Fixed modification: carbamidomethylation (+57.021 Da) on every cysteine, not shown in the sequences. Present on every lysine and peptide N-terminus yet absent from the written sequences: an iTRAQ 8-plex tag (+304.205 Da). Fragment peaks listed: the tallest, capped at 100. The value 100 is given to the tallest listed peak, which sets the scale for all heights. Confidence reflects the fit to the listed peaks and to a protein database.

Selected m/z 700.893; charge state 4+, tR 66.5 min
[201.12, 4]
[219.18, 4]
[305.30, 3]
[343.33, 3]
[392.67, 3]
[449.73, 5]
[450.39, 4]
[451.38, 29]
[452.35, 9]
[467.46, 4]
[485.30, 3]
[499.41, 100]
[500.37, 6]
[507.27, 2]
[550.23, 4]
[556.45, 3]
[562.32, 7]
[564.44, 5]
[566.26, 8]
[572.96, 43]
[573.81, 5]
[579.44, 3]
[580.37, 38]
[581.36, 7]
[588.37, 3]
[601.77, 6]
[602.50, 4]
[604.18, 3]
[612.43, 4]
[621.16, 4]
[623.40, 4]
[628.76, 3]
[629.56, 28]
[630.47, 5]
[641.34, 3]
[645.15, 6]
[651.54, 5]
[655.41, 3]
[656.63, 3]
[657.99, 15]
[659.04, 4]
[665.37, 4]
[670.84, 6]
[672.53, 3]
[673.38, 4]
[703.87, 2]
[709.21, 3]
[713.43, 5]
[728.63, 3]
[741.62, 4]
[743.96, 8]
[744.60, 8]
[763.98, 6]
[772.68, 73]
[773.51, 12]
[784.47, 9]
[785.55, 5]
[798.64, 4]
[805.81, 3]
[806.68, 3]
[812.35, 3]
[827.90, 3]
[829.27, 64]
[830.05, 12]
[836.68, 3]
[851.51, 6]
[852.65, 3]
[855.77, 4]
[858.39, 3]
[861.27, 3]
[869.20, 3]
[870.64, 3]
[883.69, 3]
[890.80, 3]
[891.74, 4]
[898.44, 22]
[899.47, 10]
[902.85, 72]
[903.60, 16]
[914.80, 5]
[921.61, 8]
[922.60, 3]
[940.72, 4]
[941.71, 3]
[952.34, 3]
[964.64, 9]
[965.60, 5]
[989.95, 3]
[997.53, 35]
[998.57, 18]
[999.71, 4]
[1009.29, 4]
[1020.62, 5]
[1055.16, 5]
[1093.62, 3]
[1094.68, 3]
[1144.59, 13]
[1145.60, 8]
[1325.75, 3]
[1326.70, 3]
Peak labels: 451.38 (y1); 580.37 (y2); 921.61 (y5); 1020.62 (y6); 743.96 (y11++); 772.68 (y12++); 829.27 (y13++); 902.85 (y14++); 1009.29 (y16++); 566.26 (b2); 713.43 (b3); 784.47 (b4); 898.44 (b5); 997.53 (b6); 499.41 (b6++); 1144.59 (b7); 572.96 (b7++); 629.56 (b8++); 657.99 (b9++); 562.32 (y2-H2O); 903.60 (y5-H2O); 581.36 (y2 M+1); 785.55 (b4 M+1); 899.47 (b5 M+1); 922.60 (y5 M+1); 998.57 (b6 M+1); 1145.60 (b7 M+1)
Interpretation: M[Oxidation]NFANVFIGANPLAVDLLEK
Probability correct: 0.99
Competing matches: none
Mods: oxidation on M1 | Theoretical neutral mass: 2799.5454 Da | Matched intensity: 68% | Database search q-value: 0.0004 | Source protein: Mitogen-activated protein kinase 14 (Mapk14, P70618) | Order not shown by the fragments: M1-N2, A10-A14, D16-L18

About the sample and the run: The sample analysed here came from Rattus rattus. Conditions of this sample: material: INS-1E insulinoma cells; strain: INS-1E. Peptides were produced with trypsin as the protease. Acquisition details: instrument LTQ Orbitrap Velos, fragmentation CID. Fragment masses are of low resolution, good to about 0.5 m/z.